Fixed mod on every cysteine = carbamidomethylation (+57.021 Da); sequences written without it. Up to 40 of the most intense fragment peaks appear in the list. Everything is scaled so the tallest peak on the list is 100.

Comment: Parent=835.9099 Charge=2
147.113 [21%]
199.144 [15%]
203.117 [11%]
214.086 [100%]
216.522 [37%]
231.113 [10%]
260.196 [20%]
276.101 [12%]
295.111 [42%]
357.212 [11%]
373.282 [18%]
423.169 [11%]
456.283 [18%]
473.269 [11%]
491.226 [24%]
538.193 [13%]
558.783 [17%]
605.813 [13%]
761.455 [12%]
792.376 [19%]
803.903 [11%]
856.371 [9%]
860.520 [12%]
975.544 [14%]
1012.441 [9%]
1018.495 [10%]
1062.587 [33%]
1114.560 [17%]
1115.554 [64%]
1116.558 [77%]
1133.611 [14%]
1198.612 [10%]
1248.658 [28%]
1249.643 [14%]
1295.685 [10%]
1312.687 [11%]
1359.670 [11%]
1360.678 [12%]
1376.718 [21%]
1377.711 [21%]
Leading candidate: FM(+15.99)QDASDVM(+15.99)QLLLK (prob. 0.99)
Elemental formula: C72H119N17O24S2
Calculated mass: 1669.8055 Da
Precursor error: -0.2 ppm
Share of listed intensity explained: 37%
Cleavages seen: 10 of 13
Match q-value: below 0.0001
Order not fixed by the main ion series: F1-M2, M9-L11
Annotation: 295.111 b2, 1062.587 y9, 1248.658 y11, 1377.711 y12 13C, 1376.718 y12, 147.113 y1, 260.196 y2, 373.282 y3, 1133.611 y10, 975.544 y8, 538.193 b4, 860.520 y7, 1360.678 y12-17 13C, 761.455 y6, 1359.670 y12-17, 423.169 b3, 231.113 b2-64

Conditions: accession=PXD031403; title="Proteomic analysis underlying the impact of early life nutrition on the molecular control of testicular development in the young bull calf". The biological material was derived from Bos taurus. The sample: material: testes parenchyma. Proteolytic enzyme: trypsin. Setup: Q Exactive, HCD.